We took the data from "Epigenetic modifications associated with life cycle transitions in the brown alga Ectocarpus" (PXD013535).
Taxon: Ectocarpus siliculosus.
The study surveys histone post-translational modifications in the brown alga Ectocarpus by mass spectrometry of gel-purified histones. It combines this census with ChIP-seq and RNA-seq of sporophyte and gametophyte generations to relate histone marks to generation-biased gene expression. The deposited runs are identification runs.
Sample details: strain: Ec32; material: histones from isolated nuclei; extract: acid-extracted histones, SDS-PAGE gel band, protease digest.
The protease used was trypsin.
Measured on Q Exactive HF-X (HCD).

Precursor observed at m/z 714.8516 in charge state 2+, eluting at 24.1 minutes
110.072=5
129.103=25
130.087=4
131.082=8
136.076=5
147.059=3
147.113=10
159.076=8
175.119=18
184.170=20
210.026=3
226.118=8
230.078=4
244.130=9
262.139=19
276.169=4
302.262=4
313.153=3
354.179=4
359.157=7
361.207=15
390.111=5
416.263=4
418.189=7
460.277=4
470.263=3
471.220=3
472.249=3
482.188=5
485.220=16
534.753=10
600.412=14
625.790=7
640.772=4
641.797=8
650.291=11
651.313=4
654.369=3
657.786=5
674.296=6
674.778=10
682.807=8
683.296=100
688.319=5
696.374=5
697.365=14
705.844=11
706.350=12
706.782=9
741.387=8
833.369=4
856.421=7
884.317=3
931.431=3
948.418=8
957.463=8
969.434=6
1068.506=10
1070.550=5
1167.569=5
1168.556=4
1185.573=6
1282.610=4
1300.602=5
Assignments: y1-H2O at 129.103, y2 at 262.139, b9++ at 485.220, y3 at 361.207, prec-NH3++ at 706.350, prec-H2O++ at 705.844, y1 at 147.113, b10 at 1068.506, b10++ at 534.753, b2 at 244.130, b12++ at 641.797, y7 at 741.387, b2-H2O at 226.118, y9 at 957.463, b3 at 359.157, y8 at 856.421, b9 at 969.434, y11 at 1185.573, y12 at 1300.602, b6 at 688.319, b11 at 1167.569, y10 at 1070.550, Imm-H at 110.072, y11-NH3 at 1168.556, b12 at 1282.610, y1-NH3 at 130.087, y4 at 460.277, b4 at 472.249, y6 at 654.369
Proposed peptide: KDDLTDSGHVVDK, probability 99%
Calculated monoisotopic mass: 1427.6892 Da
Precursor error: -0.4 ppm
From protein: 6-phosphogluconate dehydrogenase, decarboxylating (Esi_0159_0020, D7FLC9)
Taxon: Ectocarpus siliculosus
Residues whose order the peaks leave open: G8-H9